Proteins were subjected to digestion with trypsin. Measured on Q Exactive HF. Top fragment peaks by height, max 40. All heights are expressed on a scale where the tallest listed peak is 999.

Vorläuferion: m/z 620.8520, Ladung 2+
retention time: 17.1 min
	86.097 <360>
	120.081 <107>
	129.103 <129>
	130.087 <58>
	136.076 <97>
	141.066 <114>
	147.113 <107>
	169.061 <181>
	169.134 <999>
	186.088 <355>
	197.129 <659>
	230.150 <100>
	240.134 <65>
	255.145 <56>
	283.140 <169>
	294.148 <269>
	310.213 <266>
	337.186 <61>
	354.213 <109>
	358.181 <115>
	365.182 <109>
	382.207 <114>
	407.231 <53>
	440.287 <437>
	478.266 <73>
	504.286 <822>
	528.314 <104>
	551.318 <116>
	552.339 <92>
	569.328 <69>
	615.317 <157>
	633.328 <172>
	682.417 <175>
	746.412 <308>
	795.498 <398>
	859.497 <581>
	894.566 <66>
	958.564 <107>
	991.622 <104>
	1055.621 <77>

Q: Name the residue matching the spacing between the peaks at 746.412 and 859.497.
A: The residue mass of leucine or isoleucine (L/I) is 113.084, which matches the gap of 113.085.

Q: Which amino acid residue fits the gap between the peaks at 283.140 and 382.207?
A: Here the gap is 99.067, a match for valine (V) with its residue mass of 99.068.

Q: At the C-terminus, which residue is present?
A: Lysine, i.e. K.

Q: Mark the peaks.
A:
147.11 y1 +K
294.15 y2 +M[Oxidation]
407.23 y3 +I
504.29 y4 +P
633.33 y5 +E
746.41 y6 +L
859.50 y7 +L
958.56 y8 +V
1055.62 y9 +P
528.31 y9²⁺
186.09 b2 +AN
283.14 b3 +P
382.21 b4 +V
129.10 y1-H2O
130.09 y1-NH3
230.15 y2-CH4SO
440.29 y4-CH4SO
569.33 y5-CH4SO
615.32 y5-H2O
682.42 y6-CH4SO
795.50 y7-CH4SO
894.57 y8-CH4SO
991.62 y9-CH4SO
169.06 b2-NH3
365.18 b4-NH3
478.27 b5-NH3
255.15 a3
354.21 a4
169.13 internal PV-CO
197.13 internal PV
310.21 internal PVL
358.18 internal PIM[Oxidation]
552.34 internal PVLLE
86.10 Imm-L/I

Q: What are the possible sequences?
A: {"ANPVLLEPIM[Oxidation]K": 0.99}

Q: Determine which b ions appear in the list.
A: b2, b3 and b4.

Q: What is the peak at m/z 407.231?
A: For m/z 407.231, the assignment is y3: the last 3 residues (IMK), charge 1+.